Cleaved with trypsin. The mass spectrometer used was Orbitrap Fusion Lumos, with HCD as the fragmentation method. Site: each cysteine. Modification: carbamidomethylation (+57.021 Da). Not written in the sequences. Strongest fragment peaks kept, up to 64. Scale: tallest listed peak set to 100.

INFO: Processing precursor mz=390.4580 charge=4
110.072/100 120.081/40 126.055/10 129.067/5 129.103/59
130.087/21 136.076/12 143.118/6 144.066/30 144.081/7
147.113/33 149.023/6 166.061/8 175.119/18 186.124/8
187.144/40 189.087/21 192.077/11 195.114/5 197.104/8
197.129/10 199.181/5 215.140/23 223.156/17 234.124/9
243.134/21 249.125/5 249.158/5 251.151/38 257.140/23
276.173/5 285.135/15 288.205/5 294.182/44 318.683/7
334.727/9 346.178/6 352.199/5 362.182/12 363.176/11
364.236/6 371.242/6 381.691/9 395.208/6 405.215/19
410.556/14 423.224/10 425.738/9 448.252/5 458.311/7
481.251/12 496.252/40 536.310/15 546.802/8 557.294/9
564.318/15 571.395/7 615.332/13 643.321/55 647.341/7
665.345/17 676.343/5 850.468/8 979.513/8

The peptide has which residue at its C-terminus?
Lysine (K)

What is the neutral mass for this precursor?
M = (m/z − 1.00728) × 4 = 1557.803 Da.

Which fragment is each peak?
y1 +K at 147.113, y2 +F at 294.182, y3 +E at 423.224, y4 +L at 536.310, y7 +GKE at 850.468, y7²⁺ at 425.738, y8 +E at 979.513, y9²⁺ +L at 546.802, y10²⁺ +H at 615.332, y10³⁺ at 410.556, y11³⁺ +L at 448.252, y1-H2O at 129.103, y1-NH3 at 130.087, y2-H2O at 276.173, y3-H2O at 405.215, y5-H2O at 647.341, y8-H2O²⁺ at 481.251, b6-H2O²⁺ at 346.178, a2 at 189.087, internal TLH at 352.199, internal LHL at 364.236, immonium H at 110.072, immonium F at 120.081

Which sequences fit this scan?
DTLHLEGKELEFK
Posterior probability: 99%